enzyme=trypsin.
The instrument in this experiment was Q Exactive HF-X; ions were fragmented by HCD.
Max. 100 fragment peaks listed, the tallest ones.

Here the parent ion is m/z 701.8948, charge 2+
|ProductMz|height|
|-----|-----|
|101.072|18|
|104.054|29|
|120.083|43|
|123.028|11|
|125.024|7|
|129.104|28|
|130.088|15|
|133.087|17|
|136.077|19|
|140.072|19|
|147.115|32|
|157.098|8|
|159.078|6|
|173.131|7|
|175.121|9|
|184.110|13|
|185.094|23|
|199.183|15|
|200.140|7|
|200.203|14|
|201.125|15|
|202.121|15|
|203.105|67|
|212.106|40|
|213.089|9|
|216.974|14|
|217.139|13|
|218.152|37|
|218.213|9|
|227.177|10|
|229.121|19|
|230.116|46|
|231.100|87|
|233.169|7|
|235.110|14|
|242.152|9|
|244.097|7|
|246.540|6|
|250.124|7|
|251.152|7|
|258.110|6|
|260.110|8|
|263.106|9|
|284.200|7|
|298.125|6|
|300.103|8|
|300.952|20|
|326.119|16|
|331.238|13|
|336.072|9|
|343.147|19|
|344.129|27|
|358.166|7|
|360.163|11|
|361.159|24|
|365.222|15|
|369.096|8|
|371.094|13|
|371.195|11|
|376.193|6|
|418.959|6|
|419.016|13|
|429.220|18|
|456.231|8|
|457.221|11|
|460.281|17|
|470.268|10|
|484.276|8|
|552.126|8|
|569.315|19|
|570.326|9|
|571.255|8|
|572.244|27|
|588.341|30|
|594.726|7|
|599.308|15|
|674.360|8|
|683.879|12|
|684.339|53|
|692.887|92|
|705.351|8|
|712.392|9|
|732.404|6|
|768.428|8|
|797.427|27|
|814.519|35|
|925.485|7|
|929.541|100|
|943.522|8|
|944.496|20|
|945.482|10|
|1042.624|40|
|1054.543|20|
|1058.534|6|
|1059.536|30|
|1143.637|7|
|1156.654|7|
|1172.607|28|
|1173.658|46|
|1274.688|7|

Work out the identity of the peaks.
- 147.115: y1 +K
- 218.152: y2 +A
- 331.238: y3 +I
- 460.281: y4 +E
- 588.341: y5 +Q
- 814.519: y7 +IL
- 929.541: y8 +D
- 1042.624: y9 +I
- 1173.658: y10 +M
- 230.116: b2 +QT
- 361.159: b3 +M
- 129.104: y1-H2O
- 130.088: y1-NH3
- 200.140: y2-H2O
- 201.125: y2-NH3
- 570.326: y5-H2O
- 212.106: b2-H2O
- 213.089: b2-NH3
- 343.147: b3-H2O
- 344.129: b3-NH3
- 456.231: b4-H2O
- 457.221: b4-NH3
- 571.255: b5-H2O
- 572.244: b5-NH3
- 684.339: b6-H2O
- 797.427: b7-H2O
- 925.485: b8-H2O
- 1054.543: b9-H2O
- 101.072: a1
- 202.121: a2
- 692.887: precursor-H2O²⁺
- 199.183: internal IL-CO
- 227.177: internal IL
- 229.121: internal ID
- 242.152: internal LQ
- 258.110: internal QE
- 360.163: internal MID
- 371.195: internal LQE
- 470.268: internal DILQ
- 104.054: imm M

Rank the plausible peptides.
QTMIDILQEIAK, confident